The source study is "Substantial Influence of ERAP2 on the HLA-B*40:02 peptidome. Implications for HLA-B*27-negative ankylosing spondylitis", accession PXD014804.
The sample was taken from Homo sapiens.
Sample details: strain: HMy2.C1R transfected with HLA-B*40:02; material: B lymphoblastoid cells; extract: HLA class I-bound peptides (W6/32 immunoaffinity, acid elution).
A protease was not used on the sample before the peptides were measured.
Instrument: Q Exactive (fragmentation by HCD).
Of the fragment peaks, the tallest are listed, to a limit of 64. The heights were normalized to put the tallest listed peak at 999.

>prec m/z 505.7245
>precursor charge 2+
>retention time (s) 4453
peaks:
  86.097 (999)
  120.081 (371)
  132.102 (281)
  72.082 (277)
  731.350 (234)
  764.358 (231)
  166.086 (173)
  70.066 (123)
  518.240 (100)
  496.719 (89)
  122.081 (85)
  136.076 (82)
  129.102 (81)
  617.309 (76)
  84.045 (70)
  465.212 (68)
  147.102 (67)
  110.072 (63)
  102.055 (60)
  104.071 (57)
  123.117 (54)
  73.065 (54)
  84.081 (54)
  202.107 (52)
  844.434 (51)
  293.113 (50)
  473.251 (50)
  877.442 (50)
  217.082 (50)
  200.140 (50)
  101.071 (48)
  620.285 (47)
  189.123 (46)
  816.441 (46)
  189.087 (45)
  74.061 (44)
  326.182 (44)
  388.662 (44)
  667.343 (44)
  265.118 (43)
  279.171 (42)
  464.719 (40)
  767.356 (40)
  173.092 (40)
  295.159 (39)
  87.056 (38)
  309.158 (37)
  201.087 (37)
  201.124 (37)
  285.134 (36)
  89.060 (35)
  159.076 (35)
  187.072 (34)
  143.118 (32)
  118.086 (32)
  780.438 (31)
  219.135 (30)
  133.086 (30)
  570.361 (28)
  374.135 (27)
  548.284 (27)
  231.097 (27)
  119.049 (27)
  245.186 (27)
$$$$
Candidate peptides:
#1 QDFM[+15.9949]FHGI 99%
PTMs: oxidation on M4; Molecular formula: C46H63N11O13S; Monoisotopic mass: 1009.4328 Da; Error: +1.7 ppm; Matched intensity: 41%; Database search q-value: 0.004; Taxon: Homo sapiens; Residues whose order the peaks leave open: Q1-D2
What each peak is: immonium Q-NH3 at 84.045 | immonium L/I at 86.097 | a1+ at 101.071 | immonium H at 110.072 | immonium F at 120.081 | y1+ at 132.102 | y2+ at 189.123 | y3+ at 326.182 | b3-NH3+ at 374.135 | y4+ at 473.251 | p-H2O++ at 496.719 | y5+ at 620.285 | y6+ at 767.356